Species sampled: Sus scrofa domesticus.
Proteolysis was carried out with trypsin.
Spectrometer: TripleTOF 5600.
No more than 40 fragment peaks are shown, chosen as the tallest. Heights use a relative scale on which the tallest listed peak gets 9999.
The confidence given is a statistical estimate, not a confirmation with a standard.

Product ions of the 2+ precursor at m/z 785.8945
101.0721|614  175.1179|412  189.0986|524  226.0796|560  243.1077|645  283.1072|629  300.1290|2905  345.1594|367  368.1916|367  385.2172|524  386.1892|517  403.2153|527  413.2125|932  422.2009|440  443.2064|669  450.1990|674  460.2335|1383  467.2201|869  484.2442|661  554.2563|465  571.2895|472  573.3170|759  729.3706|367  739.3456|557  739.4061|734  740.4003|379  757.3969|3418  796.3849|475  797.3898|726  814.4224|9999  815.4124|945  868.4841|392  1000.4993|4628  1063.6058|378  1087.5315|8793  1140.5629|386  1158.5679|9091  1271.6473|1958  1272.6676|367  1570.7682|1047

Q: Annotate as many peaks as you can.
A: y1 +R = 175.12; y3 +PM = 403.22; y4 +G = 460.23; y5 +L = 573.32; y7 +PS = 757.40; y8 +G = 814.42; y9 +W = 1000.50; y10 +S = 1087.53; y11 +A = 1158.57; y12 +L = 1271.65; b3 +GNQ = 300.13; b4 +L = 413.21; b5 +A = 484.24; b6 +S = 571.29; y3-17 = 386.19; y4-17 = 443.21; y8-17 = 797.39; y11-18 = 1140.56; b3-17 = 283.11; b5-17 = 467.22; b6-17 = 554.26; b7-18 = 739.35; a4 = 385.22; p = 1570.77; NQ internal = 243.11; imm(Q) = 101.07

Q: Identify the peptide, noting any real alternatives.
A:
- GNQLASWGPSLGPMR, 99%